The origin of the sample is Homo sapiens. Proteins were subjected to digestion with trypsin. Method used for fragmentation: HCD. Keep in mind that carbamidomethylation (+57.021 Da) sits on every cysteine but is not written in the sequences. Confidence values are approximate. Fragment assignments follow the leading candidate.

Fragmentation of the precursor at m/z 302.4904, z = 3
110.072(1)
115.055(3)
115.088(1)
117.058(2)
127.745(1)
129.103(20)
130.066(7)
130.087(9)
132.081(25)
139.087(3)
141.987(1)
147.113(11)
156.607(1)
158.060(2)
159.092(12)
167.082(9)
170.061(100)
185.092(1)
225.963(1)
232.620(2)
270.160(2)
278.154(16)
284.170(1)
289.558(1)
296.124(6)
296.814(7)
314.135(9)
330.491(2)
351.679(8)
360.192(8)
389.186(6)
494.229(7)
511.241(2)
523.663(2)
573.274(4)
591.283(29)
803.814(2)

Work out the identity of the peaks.
591.283 y5 | 129.103 y1-H2O | 278.154 y2 | 159.092 W immonium | 147.113 y1 | 314.135 int(PSE) | 130.087 y1-NH3 | 360.192 y6++ | 351.679 y6-NH3++ | 296.814 p-NH3+++ | 494.229 y4 | 296.124 int(PSE-H2O) | 389.186 y3-H2O | 573.274 y5-H2O

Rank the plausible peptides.
WKPSEMK
Certainty: firm, 99%

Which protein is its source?
Ubiquitin carboxyl-terminal hydrolase 47 (USP47, Q96K76), residues 1232 to 1238.

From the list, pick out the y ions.
y1, y2, y4, y5 and y6.

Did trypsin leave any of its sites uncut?
No missed sites.